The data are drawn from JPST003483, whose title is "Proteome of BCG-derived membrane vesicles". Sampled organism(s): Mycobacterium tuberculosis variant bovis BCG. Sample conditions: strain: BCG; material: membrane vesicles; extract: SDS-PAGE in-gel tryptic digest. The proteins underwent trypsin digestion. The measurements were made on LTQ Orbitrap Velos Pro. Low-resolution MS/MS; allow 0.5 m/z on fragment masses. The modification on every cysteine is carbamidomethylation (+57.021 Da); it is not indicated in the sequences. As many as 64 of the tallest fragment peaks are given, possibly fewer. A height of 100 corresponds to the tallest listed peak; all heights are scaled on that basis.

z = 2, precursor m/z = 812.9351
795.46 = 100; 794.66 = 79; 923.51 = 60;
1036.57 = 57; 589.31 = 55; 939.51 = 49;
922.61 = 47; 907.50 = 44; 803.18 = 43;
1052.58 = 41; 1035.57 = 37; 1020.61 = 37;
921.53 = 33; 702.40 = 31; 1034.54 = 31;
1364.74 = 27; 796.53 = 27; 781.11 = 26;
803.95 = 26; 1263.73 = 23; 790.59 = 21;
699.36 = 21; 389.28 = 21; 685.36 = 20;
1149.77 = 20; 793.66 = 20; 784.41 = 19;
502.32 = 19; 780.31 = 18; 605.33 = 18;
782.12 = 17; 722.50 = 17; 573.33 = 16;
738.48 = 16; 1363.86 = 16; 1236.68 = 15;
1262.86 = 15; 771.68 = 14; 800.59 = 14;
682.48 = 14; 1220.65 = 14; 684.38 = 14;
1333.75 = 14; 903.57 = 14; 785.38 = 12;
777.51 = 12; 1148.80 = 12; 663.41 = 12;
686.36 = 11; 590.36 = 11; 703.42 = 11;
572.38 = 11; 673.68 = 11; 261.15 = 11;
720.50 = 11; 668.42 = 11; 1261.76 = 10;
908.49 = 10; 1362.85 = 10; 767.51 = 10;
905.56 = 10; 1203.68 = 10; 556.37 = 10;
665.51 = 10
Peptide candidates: no reliable match